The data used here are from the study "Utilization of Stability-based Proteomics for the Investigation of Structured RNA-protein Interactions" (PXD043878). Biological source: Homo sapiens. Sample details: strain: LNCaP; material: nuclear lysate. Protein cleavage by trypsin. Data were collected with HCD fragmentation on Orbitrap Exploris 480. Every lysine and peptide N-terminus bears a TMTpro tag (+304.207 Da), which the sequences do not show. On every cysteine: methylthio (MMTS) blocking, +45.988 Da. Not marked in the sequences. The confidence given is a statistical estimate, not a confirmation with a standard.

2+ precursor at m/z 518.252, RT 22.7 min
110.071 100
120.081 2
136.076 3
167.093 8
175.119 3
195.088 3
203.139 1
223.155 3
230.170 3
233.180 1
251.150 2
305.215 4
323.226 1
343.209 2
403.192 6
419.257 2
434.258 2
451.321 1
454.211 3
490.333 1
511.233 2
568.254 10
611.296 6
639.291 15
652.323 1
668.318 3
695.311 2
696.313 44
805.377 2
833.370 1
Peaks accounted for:
m/z 110.071: immonium H
m/z 167.093: internal GH-CO
m/z 195.088: internal GH
m/z 203.139: y2
m/z 223.155: internal HI-CO
m/z 251.150: internal HI
m/z 305.215: tag ion
m/z 454.211: b1
m/z 511.233: b2
m/z 568.254: b3
m/z 611.296: a4
m/z 639.291: b4
m/z 668.318: a5
m/z 696.313: b5
m/z 805.377: a6
m/z 833.370: b6
Peptide: CGGAGHIA - 0.98
Mods: only the fixed ones
Chemical formula: C36[13C]7H71N11[15N]2O12S2
Theoretical neutral mass: 1034.4962 Da
Share of listed intensity explained: 88%
Protein match: Splicing factor 1 (SF1, Q15637)
Position in protein: 282-289
Protein's organism: Homo sapiens
Neutral mass: 1034.489 Da